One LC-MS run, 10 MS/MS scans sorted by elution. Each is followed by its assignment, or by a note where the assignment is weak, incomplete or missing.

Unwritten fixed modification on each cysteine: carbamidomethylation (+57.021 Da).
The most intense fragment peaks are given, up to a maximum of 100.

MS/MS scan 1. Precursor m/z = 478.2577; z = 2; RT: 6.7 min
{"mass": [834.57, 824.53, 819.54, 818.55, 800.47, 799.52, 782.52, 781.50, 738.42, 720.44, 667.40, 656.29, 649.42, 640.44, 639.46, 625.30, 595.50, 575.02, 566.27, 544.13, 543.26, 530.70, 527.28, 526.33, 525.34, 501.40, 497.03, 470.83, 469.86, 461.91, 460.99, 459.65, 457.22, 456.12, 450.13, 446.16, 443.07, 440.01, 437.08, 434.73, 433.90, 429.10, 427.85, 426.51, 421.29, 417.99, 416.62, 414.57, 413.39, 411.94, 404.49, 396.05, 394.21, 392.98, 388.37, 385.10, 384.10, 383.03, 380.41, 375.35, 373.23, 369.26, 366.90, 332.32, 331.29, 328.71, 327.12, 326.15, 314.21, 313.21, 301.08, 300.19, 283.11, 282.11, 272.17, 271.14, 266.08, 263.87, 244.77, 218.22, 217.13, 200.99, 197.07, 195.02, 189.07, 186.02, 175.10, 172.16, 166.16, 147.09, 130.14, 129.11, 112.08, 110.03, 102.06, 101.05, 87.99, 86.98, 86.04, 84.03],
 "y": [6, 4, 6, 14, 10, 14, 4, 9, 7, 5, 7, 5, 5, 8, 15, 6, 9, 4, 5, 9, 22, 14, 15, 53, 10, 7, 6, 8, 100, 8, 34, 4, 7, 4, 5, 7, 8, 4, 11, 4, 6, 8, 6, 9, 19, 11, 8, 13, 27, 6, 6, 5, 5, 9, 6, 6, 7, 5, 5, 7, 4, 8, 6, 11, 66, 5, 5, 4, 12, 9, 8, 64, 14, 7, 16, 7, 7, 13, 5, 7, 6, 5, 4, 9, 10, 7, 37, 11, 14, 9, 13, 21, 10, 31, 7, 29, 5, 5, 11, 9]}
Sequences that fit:
* NGQLPDRR, 98%
PTMs: none; Taxon: Toxoplasma gondii
Fragment assignments: {"y1 +R": 175.10, "y2 +R": 331.29, "y3 +D": 446.16, "y4 +P": 543.26, "y6^2 +QL": 392.98, "y7^2 +G": 421.29, "b2 +NG": 172.16, "b3 +Q": 300.19, "b4 +L": 413.39, "b6 +PD": 625.30, "b7 +R": 781.50, "y2-H2O": 313.21, "y2-NH3": 314.21, "y4-H2O": 525.34, "y4-NH3": 526.33, "y7-NH3": 824.53, "b3-H2O": 282.11, "b3-NH3": 283.11, "a3 or y4^2": 272.17, "imm. L/I": 86.04, "y4-NH3 M+1": 527.28, "y4 M+1": 544.13, "b7 M+1": 782.52}

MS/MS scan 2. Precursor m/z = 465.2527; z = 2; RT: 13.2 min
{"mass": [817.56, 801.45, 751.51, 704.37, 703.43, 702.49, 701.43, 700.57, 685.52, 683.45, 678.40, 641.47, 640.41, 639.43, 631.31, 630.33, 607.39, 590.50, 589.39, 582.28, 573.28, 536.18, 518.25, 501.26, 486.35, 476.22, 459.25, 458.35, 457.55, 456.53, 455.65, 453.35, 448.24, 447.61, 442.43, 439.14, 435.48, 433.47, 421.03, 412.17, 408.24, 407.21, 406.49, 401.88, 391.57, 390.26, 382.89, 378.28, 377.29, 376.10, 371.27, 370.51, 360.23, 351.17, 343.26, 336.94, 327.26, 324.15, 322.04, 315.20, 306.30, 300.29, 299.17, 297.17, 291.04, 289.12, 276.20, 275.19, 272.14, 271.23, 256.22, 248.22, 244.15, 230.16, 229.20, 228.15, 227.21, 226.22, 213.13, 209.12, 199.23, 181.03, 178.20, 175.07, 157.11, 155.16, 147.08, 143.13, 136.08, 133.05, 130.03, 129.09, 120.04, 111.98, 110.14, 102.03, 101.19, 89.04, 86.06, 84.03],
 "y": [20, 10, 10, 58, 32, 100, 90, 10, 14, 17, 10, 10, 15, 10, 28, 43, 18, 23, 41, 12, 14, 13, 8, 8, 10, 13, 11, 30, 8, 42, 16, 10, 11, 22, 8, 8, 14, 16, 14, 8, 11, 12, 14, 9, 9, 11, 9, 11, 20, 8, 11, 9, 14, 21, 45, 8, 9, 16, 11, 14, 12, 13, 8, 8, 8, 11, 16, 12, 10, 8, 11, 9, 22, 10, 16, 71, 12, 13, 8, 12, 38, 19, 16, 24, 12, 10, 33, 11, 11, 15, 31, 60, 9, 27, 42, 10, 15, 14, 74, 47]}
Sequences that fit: unassigned

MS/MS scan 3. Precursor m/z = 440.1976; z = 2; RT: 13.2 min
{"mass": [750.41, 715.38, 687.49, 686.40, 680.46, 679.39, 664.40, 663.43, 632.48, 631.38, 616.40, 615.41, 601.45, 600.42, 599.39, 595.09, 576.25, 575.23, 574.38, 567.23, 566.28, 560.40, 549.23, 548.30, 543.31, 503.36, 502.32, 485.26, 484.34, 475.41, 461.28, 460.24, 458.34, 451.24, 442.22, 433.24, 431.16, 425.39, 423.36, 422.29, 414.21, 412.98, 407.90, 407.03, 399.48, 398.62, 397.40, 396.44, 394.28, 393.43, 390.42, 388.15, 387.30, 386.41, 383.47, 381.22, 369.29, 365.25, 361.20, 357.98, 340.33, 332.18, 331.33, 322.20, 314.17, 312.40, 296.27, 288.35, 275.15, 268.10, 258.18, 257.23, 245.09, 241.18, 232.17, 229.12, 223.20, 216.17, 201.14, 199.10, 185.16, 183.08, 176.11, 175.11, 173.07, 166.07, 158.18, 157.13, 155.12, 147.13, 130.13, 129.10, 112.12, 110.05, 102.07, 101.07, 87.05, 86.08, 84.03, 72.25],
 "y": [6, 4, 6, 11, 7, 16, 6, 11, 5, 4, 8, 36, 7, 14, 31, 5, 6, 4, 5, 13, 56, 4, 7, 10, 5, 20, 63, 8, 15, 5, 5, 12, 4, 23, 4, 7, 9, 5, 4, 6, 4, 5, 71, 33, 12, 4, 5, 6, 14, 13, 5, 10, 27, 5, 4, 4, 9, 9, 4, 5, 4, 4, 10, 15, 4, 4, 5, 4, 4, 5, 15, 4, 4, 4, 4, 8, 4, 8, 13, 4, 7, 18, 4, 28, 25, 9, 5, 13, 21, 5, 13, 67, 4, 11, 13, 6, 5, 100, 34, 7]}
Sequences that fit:
* EALDEM[+15.9949]R, 95%
PTMs: oxidation on M6
Fragment assignments: {"y1 +R": 175.11, "y2 +M[+15.9949]": 322.20, "y3 +E": 451.24, "y4 +D": 566.28, "y5 +L": 679.39, "y6 +A": 750.41, "b2 +EA": 201.14, "b3 +L": 314.17, "y1-H2O": 157.13, "y3-H2O": 433.24, "y4-H2O": 548.30, "b2-H2O": 183.08, "b3-H2O": 296.27, "a1": 102.07, "a2": 173.07, "prec-H2O^2": 431.16, "imm. L/I": 86.08, "y4 M+1": 567.23, "y5 M+1": 680.46}

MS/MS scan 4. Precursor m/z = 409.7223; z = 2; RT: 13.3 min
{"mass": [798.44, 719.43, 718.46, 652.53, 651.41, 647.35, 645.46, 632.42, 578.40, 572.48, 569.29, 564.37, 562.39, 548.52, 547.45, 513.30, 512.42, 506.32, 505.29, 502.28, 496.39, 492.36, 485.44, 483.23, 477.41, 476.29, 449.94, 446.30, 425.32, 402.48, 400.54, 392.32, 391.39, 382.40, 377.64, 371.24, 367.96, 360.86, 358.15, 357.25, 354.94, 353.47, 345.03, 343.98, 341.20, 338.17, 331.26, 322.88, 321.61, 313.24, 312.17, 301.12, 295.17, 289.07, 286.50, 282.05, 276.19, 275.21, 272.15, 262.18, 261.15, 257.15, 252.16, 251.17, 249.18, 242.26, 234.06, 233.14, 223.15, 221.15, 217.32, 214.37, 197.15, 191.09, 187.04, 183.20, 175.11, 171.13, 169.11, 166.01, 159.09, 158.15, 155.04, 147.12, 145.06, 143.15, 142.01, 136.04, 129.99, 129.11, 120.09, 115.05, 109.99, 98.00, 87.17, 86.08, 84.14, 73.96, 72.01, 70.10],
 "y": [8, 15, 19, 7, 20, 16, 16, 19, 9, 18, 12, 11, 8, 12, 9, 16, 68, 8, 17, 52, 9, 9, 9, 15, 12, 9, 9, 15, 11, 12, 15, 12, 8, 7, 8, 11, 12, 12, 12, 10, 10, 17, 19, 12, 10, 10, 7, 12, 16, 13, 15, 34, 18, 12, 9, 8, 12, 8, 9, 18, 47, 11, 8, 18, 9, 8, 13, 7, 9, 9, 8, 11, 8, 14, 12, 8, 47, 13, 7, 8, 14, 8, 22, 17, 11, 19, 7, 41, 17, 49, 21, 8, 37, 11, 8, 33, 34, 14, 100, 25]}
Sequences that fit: no peptide assigned

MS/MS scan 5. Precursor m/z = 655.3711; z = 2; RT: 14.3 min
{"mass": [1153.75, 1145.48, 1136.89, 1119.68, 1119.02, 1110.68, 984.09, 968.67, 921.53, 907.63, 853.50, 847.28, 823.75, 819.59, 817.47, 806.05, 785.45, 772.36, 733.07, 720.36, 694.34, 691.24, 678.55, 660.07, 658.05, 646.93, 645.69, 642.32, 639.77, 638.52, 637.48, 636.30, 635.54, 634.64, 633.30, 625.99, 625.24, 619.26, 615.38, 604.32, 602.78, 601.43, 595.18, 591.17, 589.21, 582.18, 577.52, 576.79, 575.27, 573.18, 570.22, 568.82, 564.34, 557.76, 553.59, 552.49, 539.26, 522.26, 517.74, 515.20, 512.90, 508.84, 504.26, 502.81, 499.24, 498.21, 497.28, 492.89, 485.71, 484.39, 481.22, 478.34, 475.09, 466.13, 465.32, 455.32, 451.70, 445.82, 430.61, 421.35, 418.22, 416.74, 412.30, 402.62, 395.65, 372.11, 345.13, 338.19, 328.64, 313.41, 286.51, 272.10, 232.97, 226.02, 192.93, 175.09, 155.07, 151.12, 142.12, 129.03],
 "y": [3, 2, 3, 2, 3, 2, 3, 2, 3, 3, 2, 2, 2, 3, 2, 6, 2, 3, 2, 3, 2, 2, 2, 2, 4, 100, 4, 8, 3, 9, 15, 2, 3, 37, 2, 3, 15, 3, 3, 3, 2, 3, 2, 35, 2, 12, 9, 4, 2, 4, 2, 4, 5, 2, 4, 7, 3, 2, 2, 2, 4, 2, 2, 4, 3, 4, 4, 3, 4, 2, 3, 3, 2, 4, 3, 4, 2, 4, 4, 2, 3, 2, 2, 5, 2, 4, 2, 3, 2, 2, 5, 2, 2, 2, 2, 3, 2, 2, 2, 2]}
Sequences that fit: unknown

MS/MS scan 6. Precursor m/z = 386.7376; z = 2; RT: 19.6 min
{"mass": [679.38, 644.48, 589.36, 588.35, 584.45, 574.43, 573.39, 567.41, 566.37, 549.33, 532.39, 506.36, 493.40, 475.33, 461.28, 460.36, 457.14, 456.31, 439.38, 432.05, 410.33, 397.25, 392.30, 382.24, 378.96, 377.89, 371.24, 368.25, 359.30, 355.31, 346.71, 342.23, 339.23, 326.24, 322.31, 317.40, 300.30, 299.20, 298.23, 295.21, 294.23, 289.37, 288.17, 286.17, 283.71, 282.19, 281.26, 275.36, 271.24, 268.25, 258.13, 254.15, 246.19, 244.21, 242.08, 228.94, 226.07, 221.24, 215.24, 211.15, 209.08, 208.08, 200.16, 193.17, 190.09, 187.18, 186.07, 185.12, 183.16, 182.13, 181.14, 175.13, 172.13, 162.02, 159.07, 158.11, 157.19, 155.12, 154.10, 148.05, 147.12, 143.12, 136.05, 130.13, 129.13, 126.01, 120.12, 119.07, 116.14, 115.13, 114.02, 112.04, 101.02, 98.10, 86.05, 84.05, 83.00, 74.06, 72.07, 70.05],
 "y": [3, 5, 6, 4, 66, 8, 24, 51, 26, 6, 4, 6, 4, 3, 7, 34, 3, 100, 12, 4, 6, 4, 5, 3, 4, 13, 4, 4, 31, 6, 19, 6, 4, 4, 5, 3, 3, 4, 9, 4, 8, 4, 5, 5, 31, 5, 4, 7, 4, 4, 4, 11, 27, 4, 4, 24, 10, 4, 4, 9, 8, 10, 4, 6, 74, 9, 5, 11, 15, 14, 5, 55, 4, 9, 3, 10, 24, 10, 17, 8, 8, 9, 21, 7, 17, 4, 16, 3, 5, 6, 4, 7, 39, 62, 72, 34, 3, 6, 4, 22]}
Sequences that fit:
* QAITLAR, 95%
PTMs: none; Taxon: Toxoplasma gondii
Fragment assignments: {"y1 +R": 175.13, "y2 +A": 246.19, "y3 +L": 359.30, "y4 +T": 460.36, "y5 +I": 573.39, "y6 +A": 644.48, "b2 +QA": 200.16, "y1-H2O": 157.19, "y3-NH3": 342.23, "b2-H2O": 182.13, "b2-NH3": 183.16, "b4-NH3": 397.25, "a1": 101.02, "a2": 172.13, "prec-H2O^2": 377.89, "imm. L/I": 86.05, "y4 M+1": 461.28, "y5 M+1": 574.43}

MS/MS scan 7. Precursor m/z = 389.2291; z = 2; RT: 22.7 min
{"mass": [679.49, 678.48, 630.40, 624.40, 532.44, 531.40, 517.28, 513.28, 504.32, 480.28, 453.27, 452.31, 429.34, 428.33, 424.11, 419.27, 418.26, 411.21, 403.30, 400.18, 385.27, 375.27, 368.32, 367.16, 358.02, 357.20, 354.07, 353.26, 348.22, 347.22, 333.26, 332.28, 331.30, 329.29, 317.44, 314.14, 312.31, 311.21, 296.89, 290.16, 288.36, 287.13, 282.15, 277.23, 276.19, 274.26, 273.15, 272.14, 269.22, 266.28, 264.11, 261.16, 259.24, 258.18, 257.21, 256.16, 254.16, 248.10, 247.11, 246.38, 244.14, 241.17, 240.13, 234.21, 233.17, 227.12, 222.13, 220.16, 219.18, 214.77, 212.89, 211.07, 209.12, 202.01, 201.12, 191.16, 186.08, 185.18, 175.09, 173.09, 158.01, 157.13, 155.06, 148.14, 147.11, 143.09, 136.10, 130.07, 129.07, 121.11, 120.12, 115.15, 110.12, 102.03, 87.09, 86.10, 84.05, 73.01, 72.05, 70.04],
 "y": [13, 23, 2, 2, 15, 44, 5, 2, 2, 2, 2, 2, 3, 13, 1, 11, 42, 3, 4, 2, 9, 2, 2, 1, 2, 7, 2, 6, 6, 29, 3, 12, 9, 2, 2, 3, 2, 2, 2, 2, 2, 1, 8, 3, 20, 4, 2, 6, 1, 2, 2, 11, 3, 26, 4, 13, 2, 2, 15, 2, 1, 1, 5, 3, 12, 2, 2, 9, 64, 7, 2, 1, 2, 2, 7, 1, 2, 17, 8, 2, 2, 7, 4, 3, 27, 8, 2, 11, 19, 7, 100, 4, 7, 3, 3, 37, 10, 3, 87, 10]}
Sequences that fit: unidentified

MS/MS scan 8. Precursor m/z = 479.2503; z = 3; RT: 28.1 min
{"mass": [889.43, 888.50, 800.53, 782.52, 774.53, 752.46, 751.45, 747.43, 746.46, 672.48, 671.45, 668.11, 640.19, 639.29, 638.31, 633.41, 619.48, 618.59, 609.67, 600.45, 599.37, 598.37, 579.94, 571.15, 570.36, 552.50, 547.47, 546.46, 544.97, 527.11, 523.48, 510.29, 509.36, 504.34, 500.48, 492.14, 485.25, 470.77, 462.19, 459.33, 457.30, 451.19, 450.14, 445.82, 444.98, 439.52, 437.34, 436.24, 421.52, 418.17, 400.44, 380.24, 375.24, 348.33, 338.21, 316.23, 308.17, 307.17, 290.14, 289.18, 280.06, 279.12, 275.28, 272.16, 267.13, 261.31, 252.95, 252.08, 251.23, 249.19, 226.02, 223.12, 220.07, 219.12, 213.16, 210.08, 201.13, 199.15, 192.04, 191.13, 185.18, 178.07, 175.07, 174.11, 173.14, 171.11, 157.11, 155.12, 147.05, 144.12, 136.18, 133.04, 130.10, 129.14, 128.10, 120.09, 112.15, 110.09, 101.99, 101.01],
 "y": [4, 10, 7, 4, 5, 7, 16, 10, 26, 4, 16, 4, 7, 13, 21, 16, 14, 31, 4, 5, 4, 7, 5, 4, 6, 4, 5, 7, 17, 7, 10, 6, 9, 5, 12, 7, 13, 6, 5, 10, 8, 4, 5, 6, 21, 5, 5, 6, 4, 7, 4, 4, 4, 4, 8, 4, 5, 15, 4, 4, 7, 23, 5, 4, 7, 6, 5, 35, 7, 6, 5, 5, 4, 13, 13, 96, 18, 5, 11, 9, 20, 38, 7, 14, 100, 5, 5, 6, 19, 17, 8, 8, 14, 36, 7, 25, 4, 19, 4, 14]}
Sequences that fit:
* AFEANRLQDLMK, 80%
Fragment assignments: {"y1 +K": 147.05, "y8^2": 509.36, "y9^2 +A": 544.97, "b2 +AF": 219.12, "b4^2 +EA": 210.08, "b9^2": 523.48, "y1-H2O": 129.14, "y8-H2O^2": 500.48, "b2-H2O": 201.13, "a2": 191.13, "imm. F": 120.09}

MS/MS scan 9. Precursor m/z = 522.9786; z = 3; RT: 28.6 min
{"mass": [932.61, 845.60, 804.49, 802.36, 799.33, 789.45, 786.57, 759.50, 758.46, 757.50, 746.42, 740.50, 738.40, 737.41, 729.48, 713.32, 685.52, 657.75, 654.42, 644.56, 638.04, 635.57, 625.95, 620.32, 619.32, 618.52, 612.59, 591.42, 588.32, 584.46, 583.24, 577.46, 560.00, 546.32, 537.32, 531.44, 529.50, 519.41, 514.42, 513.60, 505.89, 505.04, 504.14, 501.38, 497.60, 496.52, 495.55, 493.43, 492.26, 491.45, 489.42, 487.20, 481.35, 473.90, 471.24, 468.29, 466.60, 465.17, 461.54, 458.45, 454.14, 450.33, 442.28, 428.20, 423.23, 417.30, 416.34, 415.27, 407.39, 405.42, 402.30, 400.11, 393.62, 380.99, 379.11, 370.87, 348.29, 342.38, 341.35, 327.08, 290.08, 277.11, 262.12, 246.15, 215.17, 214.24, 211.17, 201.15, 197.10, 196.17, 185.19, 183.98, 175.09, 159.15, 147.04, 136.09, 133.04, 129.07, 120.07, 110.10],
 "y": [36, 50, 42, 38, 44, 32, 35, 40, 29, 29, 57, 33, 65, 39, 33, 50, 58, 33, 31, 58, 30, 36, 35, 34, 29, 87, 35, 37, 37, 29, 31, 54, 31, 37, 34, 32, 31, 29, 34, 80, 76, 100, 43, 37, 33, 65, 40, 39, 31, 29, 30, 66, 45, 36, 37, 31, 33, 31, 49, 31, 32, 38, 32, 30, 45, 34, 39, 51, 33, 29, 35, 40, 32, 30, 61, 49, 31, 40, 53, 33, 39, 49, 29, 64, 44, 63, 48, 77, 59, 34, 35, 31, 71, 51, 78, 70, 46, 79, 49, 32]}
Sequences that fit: no reliable match

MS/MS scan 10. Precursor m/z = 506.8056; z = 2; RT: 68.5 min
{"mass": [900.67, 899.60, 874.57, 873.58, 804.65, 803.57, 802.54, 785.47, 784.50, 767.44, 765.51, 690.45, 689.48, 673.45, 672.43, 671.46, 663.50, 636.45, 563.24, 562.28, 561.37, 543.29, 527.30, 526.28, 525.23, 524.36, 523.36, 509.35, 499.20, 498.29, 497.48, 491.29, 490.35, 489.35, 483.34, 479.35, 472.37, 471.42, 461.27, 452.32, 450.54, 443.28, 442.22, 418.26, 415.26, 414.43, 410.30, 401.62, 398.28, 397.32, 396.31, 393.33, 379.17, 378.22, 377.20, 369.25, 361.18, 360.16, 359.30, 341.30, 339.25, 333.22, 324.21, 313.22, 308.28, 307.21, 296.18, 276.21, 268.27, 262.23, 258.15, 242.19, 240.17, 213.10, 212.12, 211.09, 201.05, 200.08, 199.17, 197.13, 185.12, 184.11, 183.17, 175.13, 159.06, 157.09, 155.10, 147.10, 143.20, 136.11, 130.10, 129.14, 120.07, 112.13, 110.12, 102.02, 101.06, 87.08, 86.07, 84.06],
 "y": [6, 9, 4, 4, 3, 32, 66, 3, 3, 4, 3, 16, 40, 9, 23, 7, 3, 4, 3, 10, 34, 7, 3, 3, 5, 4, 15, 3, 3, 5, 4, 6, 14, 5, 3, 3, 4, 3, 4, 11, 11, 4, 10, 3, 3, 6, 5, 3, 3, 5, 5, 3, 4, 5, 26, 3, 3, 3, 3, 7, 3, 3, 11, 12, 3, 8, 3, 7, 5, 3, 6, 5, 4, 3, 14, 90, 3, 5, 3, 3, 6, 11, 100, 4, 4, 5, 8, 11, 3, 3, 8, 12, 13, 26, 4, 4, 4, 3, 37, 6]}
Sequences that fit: none found

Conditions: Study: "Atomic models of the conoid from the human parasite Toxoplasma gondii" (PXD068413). The origin of the sample is Toxoplasma gondii. For digestion, trypsin was used. What were the spectra measured on? Orbitrap Eclipse. Fragment m/z values are accurate only to about 0.5.